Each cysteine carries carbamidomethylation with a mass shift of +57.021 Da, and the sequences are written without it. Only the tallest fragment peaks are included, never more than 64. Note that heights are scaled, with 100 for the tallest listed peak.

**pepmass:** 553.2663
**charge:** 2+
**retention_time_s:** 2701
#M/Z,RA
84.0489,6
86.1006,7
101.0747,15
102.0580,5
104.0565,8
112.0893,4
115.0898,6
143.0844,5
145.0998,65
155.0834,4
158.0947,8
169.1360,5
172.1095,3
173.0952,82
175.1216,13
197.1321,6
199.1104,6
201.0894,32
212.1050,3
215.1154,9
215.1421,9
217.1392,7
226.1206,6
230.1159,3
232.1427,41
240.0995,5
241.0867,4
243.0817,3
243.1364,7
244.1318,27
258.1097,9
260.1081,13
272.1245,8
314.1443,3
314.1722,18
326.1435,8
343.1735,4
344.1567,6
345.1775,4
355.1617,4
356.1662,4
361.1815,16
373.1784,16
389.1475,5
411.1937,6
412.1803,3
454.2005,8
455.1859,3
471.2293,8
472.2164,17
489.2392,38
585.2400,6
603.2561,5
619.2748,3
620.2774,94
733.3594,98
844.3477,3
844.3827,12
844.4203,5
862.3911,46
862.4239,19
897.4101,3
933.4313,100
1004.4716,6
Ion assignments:
* 175.12 = y(1) +R
* 232.14 = y(2) +G
* 361.18 = y(3) +E
* 489.24 = y(4) +Q
* 620.28 = y(5) +M
* 733.36 = y(6) +L
* 862.42 = y(7) +E
* 933.43 = y(8) +A
* 1004.47 = y(9) +A
* 173.10 = b(2) +TA
* 244.13 = b(3) +A
* 373.18 = b(4) +E
* 158.09 = y(1)-NH3
* 215.12 = y(2)-NH3
* 343.17 = y(3)-H2O
* 344.16 = y(3)-NH3
* 471.23 = y(4)-H2O
* 472.22 = y(4)-NH3
* 603.26 = y(5)-NH3
* 844.38 = y(7)-H2O
* 155.08 = b(2)-H2O
* 226.12 = b(3)-H2O
* 355.16 = b(4)-H2O
* 145.10 = a(2)
* 345.18 = a(4)
* 201.09 = int AE
* 230.12 = int QE-CO
* 240.10 = int QE-H2O
* 243.14 = int EL
* 258.11 = int QE
* 260.11 = int MQ
* 272.12 = int AAE
* 314.17 = int AEL
* 389.15 = int MQE
Rank 1: TAAELMQEGR (confidence 99%)
Molecular formula: C44H76N14O17S
Monoisotopic mass: 1104.5234 Da
Share of listed intensity explained: 80%
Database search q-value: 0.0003
Species: Helicobacter pylori
Residues whose order the peaks leave open: none

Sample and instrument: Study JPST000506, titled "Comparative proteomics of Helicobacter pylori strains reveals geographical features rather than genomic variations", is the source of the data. The sample: organism: Helicobacter pylori. Digestion protease: trypsin.